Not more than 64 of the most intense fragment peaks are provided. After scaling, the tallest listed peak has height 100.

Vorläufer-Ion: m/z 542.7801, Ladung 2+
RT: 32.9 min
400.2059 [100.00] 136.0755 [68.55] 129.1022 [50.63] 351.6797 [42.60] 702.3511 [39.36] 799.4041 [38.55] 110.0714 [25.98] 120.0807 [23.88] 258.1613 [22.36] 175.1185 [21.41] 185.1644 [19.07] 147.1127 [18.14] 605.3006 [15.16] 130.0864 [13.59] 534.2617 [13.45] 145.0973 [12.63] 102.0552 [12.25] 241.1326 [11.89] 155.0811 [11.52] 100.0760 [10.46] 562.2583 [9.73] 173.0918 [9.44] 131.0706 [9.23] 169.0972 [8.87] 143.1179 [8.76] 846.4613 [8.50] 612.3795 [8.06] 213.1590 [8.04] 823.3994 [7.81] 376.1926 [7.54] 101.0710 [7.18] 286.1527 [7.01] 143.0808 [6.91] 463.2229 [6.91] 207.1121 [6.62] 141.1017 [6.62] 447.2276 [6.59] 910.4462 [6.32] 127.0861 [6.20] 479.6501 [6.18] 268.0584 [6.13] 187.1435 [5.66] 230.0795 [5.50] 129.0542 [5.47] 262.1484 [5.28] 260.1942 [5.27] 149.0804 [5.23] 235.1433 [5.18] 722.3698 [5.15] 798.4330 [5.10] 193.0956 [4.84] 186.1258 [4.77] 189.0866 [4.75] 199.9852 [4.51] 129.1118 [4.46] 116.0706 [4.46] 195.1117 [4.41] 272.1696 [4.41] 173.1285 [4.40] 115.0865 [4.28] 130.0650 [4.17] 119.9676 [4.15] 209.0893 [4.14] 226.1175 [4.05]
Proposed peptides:
  WVPPAASGGSR (high)
Modifications: none | Molecular formula: C48H73N15O14 | Share of listed intensity explained: 40% | Backbone bonds with an ion: 8 of 10 | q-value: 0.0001 | Measured neutral mass: 1083.546 Da | Residues the ladder does not order: W1-V2
Explained peaks: [(175.1185, "y(1)"), (262.1484, "y(2)"), (376.1926, "y(4)"), (463.2229, "y(5)"), (534.2617, "y(6)"), (605.3006, "y(7)"), (702.3511, "y(8)"), (351.6797, "y(8)++"), (799.4041, "y(9)"), (400.2059, "y(9)++"), (286.1527, "b(2)"), (823.3994, "b(9)"), (910.4462, "b(10)"), (258.1613, "a(2)"), (129.1118, "immonium R")]

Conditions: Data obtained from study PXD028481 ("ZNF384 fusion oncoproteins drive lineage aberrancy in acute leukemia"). Taxon: Homo sapiens. The sample: extract: RIME chromatin immunoprecipitation. Protease used: trypsin. The spectra come from Q Exactive, and fragmentation was by HCD.